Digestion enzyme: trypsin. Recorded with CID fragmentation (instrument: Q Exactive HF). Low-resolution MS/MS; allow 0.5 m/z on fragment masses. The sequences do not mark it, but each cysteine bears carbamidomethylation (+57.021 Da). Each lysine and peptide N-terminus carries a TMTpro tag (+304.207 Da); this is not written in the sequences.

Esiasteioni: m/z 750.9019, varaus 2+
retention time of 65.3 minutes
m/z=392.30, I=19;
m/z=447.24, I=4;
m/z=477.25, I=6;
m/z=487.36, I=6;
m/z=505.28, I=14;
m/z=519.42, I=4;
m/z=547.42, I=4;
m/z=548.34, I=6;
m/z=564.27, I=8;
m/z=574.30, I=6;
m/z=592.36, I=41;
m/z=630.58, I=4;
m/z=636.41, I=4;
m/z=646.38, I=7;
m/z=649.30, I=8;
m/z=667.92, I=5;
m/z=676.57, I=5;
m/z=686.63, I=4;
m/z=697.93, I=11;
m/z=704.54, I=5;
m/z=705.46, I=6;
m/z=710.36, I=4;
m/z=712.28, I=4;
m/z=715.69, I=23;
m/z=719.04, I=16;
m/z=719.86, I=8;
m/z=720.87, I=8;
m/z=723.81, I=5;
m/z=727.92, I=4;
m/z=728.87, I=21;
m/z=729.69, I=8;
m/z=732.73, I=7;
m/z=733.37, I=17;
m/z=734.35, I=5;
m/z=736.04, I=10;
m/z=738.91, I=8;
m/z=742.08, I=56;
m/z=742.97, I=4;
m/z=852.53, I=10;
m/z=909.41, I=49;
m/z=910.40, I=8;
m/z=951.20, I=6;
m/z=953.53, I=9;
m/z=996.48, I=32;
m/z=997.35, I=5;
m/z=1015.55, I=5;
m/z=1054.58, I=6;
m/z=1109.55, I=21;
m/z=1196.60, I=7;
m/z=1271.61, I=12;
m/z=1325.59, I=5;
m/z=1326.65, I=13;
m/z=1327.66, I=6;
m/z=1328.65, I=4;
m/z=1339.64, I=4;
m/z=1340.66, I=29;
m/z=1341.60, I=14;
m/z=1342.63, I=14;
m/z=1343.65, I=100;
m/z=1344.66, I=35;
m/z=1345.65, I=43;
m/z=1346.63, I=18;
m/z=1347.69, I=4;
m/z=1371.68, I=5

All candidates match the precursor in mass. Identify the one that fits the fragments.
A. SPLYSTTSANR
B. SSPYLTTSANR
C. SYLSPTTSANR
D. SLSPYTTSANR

D, peptide SLSPYTTSANR. The matched b and y ions number 10 for A, 10 for B, 10 for C and 13 for D.

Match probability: 0.99
Peak assignments: 392.30 (b1); 447.24 (y4); 477.25 (a2); 487.36 (b2-H2O); 505.28 (b2); 548.34 (y5); 564.27 (a3); 574.30 (b3-H2O); 592.36 (b3); 649.30 (y6); 742.08 (p-H2O^2+); 852.53 (b5); 909.41 (y8); 910.40 (y8 iso1); 953.53 (b6); 996.48 (y9); 997.35 (y9 iso1); 1054.58 (b7); 1109.55 (y10); 1326.65 (b10); 1327.66 (b10 iso1)